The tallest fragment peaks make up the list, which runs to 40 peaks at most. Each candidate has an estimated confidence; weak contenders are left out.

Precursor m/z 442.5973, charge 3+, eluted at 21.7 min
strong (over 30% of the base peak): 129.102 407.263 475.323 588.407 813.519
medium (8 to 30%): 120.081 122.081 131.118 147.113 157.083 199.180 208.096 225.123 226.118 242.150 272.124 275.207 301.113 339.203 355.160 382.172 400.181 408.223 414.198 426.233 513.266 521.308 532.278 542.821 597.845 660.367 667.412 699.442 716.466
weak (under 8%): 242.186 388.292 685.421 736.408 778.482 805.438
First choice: IQGDVPQLSIKK
Posterior probability: 99%
PTMs: none
Calculated monoisotopic mass: 1324.7715 Da
Matched intensity: 74%
Cleavages seen: 9 of 11
Protein match: Uncharacterized protein (SS50377_14292, V6LPT6)
Location: 543-554
Species: Spironucleus salmonicida
Observed mass: 1324.770 Da
Residues whose order the peaks leave open: I1-Q2, G3-D4
Peaks accounted for:
129.102	y1-H2O
147.113	y1
225.123	b2-NH3
226.118	int. PQ
242.150	b2
242.186	int. IK
272.124	int. GDV
275.207	y2
301.113	int. QGD
339.203	int. PQL
388.292	y3
400.181	int. QGDV
407.263	y7^2
414.198	b4
426.233	int. PQLS
475.323	y4
513.266	b5
542.821	y10^2
588.407	y5
597.845	y11-H2O^2
667.412	int. PQLSIK
699.442	y6-NH3
716.466	y6
813.519	y7

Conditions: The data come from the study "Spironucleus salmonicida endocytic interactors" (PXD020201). Taxonomy: Spironucleus salmonicida. Sample conditions: extract: native anti-HA co-immunoprecipitation eluate. Protease: trypsin. Spectra from Orbitrap Fusion Lumos.